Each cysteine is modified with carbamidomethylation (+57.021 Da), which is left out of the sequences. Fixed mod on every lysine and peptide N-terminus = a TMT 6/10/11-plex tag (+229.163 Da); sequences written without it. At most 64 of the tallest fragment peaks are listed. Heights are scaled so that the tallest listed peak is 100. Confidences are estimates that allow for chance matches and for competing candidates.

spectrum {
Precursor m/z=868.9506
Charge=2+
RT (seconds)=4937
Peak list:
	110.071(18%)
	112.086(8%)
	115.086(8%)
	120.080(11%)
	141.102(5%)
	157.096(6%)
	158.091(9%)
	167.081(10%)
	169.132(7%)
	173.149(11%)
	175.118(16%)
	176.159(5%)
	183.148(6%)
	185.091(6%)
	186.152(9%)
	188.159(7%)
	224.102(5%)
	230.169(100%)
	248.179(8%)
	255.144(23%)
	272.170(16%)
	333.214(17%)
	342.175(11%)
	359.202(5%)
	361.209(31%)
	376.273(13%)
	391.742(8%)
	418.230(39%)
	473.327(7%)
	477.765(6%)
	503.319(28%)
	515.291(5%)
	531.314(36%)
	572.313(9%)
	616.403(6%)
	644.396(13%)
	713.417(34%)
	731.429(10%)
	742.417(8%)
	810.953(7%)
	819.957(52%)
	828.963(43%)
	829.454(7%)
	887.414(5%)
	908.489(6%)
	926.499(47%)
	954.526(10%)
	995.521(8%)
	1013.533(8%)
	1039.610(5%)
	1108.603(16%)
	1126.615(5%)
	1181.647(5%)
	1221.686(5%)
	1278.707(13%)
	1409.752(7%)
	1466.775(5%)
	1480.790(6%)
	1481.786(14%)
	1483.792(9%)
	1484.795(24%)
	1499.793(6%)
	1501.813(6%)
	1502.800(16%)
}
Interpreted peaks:
  175.118 y1
  272.170 y2
  359.202 y3
  515.291 y5
  572.313 y6
  742.417 y8
  829.454 y9
  926.499 y10
  361.209 b1
  418.230 b2
  531.314 b3
  644.396 b4
  158.091 y1-NH3
  255.144 y2-NH3
  342.175 y3-NH3
  908.489 y10-H2O
  995.521 y11-H3PO4
  1108.603 y12-H3PO4
  1221.686 y13-H3PO4
  1278.707 y14-H3PO4
  713.417 b5-H3PO4
  954.526 b8-H3PO4
  1181.647 b11-H3PO4
  333.214 a1
  503.319 a3
  616.403 a4
  819.957 prec-H3PO4^2
  157.096 internal GV
  167.081 internal PS-H2O
  185.091 internal PS
  112.086 imm R-NH3
  230.169 cleaved tag
Ranked matches:
  MGLLS[Phospho]PSGIGGVSPR	98%
Intensity explained: 66%; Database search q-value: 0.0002; From protein: Protein Smaug homolog 2 (SAMD4B, Q5PRF9); Residues: 588-602; Protein's organism: Homo sapiens; Observed mass: 1735.887 Da; Residues whose order the peaks leave open: G8-I9, G11-V12

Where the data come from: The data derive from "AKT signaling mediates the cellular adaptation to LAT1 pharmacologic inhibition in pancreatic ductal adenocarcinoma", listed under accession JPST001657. Sample: Homo sapiens. Proteins were subjected to digestion with trypsin. Mass spectrometer used: Q Exactive.